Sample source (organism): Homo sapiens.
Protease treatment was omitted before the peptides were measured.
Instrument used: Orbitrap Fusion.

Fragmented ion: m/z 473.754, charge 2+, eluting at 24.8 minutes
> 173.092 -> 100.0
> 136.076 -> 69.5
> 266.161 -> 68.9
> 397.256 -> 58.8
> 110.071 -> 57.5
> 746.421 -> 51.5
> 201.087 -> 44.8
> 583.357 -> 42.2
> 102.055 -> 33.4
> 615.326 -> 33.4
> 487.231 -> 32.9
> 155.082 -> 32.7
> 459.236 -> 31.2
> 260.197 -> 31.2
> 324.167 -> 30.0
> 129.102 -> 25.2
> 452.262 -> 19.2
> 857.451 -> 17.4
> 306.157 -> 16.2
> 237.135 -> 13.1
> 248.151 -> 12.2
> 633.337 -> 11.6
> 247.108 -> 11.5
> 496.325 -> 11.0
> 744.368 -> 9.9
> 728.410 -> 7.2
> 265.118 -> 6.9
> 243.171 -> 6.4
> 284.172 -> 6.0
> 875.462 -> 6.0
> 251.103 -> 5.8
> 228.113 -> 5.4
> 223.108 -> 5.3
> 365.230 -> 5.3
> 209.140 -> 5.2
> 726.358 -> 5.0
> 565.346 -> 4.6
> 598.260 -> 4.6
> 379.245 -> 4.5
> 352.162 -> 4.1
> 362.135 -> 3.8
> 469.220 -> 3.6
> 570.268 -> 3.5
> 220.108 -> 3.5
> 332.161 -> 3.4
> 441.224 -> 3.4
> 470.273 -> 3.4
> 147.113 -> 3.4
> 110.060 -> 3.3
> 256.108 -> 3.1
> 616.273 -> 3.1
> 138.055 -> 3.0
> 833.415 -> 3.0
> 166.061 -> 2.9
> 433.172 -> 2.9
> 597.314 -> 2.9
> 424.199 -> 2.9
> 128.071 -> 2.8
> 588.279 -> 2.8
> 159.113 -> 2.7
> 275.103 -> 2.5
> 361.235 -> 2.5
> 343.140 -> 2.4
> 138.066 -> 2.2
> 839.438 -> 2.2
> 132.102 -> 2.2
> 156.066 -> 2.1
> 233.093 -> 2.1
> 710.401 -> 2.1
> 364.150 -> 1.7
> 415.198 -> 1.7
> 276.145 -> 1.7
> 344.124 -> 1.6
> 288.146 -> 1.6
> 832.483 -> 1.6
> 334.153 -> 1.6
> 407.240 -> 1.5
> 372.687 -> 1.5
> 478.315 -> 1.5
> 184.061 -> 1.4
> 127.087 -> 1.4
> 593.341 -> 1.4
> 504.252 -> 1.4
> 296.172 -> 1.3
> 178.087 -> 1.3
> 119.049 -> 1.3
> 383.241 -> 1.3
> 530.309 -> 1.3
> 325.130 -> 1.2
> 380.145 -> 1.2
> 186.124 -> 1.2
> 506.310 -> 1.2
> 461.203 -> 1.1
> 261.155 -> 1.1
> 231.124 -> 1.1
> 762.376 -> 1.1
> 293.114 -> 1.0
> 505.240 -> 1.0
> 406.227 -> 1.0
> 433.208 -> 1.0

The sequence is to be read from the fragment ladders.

Precursor: m/z 473.754; charge: 2+; neutral mass: 945.493 Da.

y series, read from the C-terminus, beginning at water plus a proton (19.018):
y1 132.102: +113.084 = L/I
y2 260.197: +128.095 = K
y3 397.256: +137.059 = H
y4 496.325: +99.069 = V
y5 583.357: +87.032 = S
y6 746.421: +163.064 = Y
y7 875.462: +129.041 = E
Last y -> MH+ (whole peptide): 71.04 = A

Take a proton (1.007) as the start and read the b series from the N-terminus:
b2 201.087: +200.080 = maybe A + E, or C + P; order not shown
b3 364.150: +163.063 = Y

This spectrum was matched to AEYSVHKI, which has a computed mass of 945.492 Da. The steps do not tell L from I, so the letters chosen there are not shown by the ladders.

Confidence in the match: 99%
Marked peaks: 102.055: imm. E, 110.071: imm. H, 132.102: y1+, 136.076: imm. Y, 173.092: a2+, 201.087: b2+, 209.140: VH-CO internal, 223.108: YS-CO internal, 233.093: YS-H2O internal, 237.135: VH internal, 243.171: y2-NH3+, 251.103: YS internal, 260.197: y2+, 265.118: EY-CO internal, 266.161: HK internal, 275.103: EY-H2O internal, 293.114: EY internal, 306.157: SVH-H2O internal, 324.167: SVH internal, 362.135: EYS-H2O internal, 364.150: b3+, 365.230: VHK internal, 379.245: y3-H2O+, 380.145: EYS internal, 397.256: y3+, 433.172: b4-H2O+, 452.262: SVHK internal, 478.315: y4-H2O+, 487.231: YSVH internal, 496.325: y4+, 565.346: y5-H2O+, 583.357: y5+, 728.410: y6-H2O+, 746.421: y6+, 857.451: y7-H2O+, 875.462: y7+